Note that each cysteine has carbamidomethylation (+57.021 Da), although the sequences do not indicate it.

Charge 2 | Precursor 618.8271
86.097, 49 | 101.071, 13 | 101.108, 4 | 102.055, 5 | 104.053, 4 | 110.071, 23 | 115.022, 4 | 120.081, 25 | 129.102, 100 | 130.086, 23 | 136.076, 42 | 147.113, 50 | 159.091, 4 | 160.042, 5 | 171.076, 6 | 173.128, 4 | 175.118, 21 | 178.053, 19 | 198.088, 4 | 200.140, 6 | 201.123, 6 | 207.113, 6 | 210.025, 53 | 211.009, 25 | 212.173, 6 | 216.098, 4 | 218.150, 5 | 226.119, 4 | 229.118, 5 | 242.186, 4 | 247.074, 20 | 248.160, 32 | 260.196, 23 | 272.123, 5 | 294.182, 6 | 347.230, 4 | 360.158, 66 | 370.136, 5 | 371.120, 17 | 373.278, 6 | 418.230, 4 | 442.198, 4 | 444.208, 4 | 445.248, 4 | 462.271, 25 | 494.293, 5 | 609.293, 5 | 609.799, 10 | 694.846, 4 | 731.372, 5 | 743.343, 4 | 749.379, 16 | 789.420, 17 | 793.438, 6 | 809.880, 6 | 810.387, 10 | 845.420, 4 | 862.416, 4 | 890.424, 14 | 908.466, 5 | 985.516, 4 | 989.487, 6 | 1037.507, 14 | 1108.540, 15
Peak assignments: 86.10: imm(L/I) | 101.11: a1 | 102.06: imm(E) | 120.08: imm(F) | 129.10: y1-H2O | 130.09: y1-NH3 | 147.11: y1 | 200.14: b2 | 248.16: y2 | 347.23: y3 | 444.21: b4 | 494.29: y4 | 743.34: b7 | 793.44: y7 | 890.42: b8 | 908.47: y8 | 989.49: b9 | 1037.51: y9 | 1108.54: y10
Peptide matches:
#1 KAES(+27.99)GELFVTK - 90%
Theoretical neutral mass: 1235.6398 Da | Intensity explained: 41% | Bond coverage: 8 of 10 | Order not fixed by the main ion series: G5-L7

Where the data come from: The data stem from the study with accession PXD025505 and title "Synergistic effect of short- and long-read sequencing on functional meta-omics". Sample details: organism: human gut metagenome; material: feces; clinical group: healthy; extract: protein fraction from sequential DNA/RNA/protein extraction, in-gel tryptic digest. Protease: trypsin. Measurements were performed with Q Exactive HF as the instrument.